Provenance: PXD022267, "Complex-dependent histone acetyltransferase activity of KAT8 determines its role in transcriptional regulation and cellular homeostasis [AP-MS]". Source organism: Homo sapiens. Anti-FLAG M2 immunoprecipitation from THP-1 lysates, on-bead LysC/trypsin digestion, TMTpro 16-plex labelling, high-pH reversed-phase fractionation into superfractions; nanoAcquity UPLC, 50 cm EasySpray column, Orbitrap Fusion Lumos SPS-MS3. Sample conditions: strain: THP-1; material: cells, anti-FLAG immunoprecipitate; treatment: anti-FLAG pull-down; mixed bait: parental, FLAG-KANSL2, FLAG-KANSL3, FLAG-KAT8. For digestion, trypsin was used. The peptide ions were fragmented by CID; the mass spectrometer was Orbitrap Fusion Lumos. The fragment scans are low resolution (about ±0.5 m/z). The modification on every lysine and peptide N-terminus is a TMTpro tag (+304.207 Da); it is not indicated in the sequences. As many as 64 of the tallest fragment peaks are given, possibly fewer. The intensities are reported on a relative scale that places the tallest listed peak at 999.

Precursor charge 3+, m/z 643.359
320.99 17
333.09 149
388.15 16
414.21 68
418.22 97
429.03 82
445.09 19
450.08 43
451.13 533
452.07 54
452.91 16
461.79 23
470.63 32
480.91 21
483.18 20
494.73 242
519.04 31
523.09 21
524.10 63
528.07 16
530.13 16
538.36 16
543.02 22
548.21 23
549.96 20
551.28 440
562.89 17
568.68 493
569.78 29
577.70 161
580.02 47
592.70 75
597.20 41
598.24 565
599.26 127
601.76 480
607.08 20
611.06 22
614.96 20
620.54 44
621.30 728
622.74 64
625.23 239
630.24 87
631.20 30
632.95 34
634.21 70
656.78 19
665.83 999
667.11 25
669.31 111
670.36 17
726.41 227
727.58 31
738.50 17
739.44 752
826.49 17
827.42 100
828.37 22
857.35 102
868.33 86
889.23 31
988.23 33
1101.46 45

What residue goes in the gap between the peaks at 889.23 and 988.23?
The difference is 99.00, which corresponds to valine (V), residue mass 99.07.

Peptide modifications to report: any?
No modifications to list.

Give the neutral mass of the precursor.
1927.055 Da; that is (m/z − 1.00728) times 3.

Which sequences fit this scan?
GADPEDVITGAFK, probability 99%

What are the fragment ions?
m/z 665.83: b11++
m/z 739.44: b12++
m/z 621.30: b10-H2O++
m/z 598.24: y2
m/z 451.13: y1
m/z 601.76: b9++
m/z 551.28: b8++
m/z 494.73: b7++
m/z 726.41: y4
m/z 577.70: y8++
m/z 599.26: y2 M+1
m/z 669.31: y3
m/z 827.42: y5
m/z 630.24: b10++
m/z 414.21: y5++
m/z 452.07: y1 M+1
m/z 1101.46: b8
m/z 988.23: b7
m/z 470.63: y6++
m/z 727.58: y4 M+1
m/z 889.23: b6
m/z 548.21: b3
m/z 828.37: y5 M+1
m/z 670.36: y3 M+1

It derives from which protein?
Myosin regulatory light chain 11 (MYL11, Q96A32), residues 93 to 105.

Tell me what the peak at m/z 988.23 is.
The peak at m/z 988.23 belongs to b7, i.e. the first 7 residues (GADPEDV), charge 1+.

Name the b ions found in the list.
b3, b6, b7, b8, b9, b10, b11 and b12.